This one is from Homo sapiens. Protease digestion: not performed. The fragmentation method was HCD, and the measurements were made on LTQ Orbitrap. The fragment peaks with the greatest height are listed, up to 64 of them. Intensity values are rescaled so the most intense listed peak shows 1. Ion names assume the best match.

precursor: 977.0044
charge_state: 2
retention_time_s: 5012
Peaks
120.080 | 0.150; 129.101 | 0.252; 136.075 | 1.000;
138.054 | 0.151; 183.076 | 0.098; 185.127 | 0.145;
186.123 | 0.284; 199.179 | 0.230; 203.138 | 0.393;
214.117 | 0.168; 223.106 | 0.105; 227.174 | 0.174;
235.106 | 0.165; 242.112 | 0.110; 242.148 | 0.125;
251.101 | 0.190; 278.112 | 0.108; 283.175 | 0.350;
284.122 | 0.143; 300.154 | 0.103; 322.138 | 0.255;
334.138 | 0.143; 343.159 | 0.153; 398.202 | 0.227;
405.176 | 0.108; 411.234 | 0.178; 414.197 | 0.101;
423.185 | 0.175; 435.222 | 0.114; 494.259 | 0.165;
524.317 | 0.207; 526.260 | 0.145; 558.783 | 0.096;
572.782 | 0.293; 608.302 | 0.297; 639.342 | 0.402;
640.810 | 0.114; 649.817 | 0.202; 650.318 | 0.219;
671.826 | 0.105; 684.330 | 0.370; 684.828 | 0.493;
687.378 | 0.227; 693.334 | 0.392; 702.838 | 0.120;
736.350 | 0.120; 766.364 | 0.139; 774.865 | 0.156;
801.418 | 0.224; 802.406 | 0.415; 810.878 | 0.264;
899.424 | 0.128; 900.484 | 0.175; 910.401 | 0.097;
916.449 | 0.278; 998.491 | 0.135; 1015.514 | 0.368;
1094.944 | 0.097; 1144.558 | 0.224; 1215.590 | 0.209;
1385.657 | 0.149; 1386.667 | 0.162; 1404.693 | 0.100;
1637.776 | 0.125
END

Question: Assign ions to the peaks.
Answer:
m/z 203.138: y2
m/z 398.202: b4
m/z 526.260: b5
m/z 639.342: b6
m/z 802.406: b7
m/z 916.449: b8
m/z 1015.514: b9
m/z 1144.558: b10
m/z 572.782: b10^2
m/z 1215.590: b11
m/z 608.302: b11^2
m/z 1637.776: b15
m/z 185.127: y2-H2O
m/z 899.424: b8-NH3
m/z 998.491: b9-NH3
m/z 649.817: b12-H2O^2
m/z 1385.657: b13-H2O
m/z 693.334: b13-H2O^2
m/z 774.865: b14-H2O^2
m/z 810.878: b15-NH3^2
m/z 242.112: a3
m/z 186.123: internal GK
m/z 199.179: internal LL-CO
m/z 214.117: internal NV
m/z 223.106: internal SY-CO
m/z 227.174: internal LL
m/z 235.106: internal YA
m/z 242.148: internal QL
m/z 251.101: internal SY
m/z 278.112: internal YN
m/z 283.175: internal PGK
m/z 300.154: internal VEA
m/z 322.138: internal SYA
m/z 343.159: internal NVE
m/z 411.234: internal PGKQ
m/z 414.197: internal NVEA
m/z 423.185: internal ATSY
m/z 435.222: internal SYAL
m/z 524.317: internal PGKQL
m/z 687.378: internal PGKQLY
m/z 136.075: imm. Y
m/z 650.318: b12-H2O^2 iso1
m/z 1386.667: b13-H2O iso1

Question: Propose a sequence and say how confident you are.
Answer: DPGKQLYNVEATSYALLA
How sure: 99%
Lower-ranked matches: none